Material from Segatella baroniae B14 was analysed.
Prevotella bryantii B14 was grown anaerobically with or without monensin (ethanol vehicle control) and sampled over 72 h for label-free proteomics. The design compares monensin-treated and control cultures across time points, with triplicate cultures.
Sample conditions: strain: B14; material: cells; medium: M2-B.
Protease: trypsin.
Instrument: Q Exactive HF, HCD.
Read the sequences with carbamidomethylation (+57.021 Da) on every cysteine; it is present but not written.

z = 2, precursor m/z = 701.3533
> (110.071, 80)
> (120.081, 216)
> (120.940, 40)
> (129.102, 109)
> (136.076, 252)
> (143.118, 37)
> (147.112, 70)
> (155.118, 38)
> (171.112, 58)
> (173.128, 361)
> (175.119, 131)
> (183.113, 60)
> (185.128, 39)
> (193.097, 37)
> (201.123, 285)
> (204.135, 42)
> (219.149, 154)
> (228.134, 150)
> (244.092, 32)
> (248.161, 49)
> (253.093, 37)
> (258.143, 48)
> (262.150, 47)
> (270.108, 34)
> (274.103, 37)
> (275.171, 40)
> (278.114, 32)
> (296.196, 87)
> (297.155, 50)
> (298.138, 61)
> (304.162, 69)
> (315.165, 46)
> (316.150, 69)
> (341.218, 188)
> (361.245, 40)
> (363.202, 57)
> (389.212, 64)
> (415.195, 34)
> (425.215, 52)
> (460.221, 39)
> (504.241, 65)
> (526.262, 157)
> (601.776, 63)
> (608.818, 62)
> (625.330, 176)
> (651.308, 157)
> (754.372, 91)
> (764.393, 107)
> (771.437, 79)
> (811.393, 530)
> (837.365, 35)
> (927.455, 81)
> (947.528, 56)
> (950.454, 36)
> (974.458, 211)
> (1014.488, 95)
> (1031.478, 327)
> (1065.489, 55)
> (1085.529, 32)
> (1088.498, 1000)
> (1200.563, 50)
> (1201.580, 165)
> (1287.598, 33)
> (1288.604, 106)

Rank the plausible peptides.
{"LSIGGYGEVTYSR": "very strong"}

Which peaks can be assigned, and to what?
175.119	y1
262.150	y2
425.215	y3
526.262	y4
625.330	y5
754.372	y6
811.393	y7
974.458	y8
1031.478	y9
1088.498	y10
1201.580	y11
1288.604	y12
201.123	b2
183.113	b2-H2O
296.196	b3-H2O
173.128	a2
143.118	internal-IG-CO
171.112	internal-IG
228.134	internal-IGG
258.143	internal-SIG
278.114	internal-GGY
315.165	internal-SIGG
136.076	imm. Y